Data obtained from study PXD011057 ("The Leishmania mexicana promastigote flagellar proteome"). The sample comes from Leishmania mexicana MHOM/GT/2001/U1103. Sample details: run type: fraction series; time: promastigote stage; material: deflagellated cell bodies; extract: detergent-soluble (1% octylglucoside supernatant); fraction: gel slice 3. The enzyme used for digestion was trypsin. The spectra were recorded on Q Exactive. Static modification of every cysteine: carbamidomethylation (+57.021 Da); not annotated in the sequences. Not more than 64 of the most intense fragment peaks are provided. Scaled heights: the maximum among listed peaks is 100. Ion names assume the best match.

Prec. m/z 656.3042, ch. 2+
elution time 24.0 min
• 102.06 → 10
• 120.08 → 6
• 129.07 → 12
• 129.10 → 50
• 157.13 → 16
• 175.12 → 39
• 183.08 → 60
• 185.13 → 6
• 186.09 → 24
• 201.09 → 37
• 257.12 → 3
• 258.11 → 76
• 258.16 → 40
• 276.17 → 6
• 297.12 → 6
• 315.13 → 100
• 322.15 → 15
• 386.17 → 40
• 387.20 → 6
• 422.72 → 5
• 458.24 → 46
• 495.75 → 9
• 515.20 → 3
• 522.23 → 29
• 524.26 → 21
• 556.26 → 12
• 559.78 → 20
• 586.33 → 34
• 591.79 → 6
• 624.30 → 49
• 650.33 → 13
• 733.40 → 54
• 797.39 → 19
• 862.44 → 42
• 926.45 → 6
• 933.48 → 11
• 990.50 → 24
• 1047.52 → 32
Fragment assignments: y1 +R at 175.12 | y2 +M[+15.9949] at 322.15 | y4 +AE at 522.23 | y5 +K at 650.33 | y6 +F at 797.39 | y7 +E at 926.45 | y10 2+ +GGA at 556.26 | y11 2+ +A at 591.79 | b2 +[+42.0106]-SA at 201.09 | b3 +G at 258.11 | b4 +G at 315.13 | b5 +A at 386.17 | y2-CH4SO at 258.16 | y3-CH4SO at 387.20 | y4-CH4SO at 458.24 | y5-CH4SO at 586.33 | y6-CH4SO at 733.40 | y7-CH4SO at 862.44 | y8-CH4SO at 933.48 | y9-CH4SO at 990.50 | y10-CH4SO at 1047.52 | y10-CH4SO 2+ at 524.26 | y11-CH4SO 2+ at 559.78 | b2-H2O at 183.08 | b4-H2O at 297.12 | a1 at 102.06 | parent-CH4SO 2+ at 624.30 | internal AG at 129.07 | internal AGG at 186.09 | internal AGGA at 257.12 | internal FK at 276.17 | Imm-F at 120.08
Best candidate: [+42.0106]-SAGGAEFKAEM[+15.9949]R 99%
PTMs: acetylation on the N-terminus and oxidation on M11 | Molecular formula: C54H86N16O20S | Theoretical neutral mass: 1310.5925 Da | Error: +1.0 ppm | Intensity explained: 91% | Cleavages seen: 10 of 11 | Measured neutral mass: 1310.594 Da | Order not shown by the fragments: A9-E10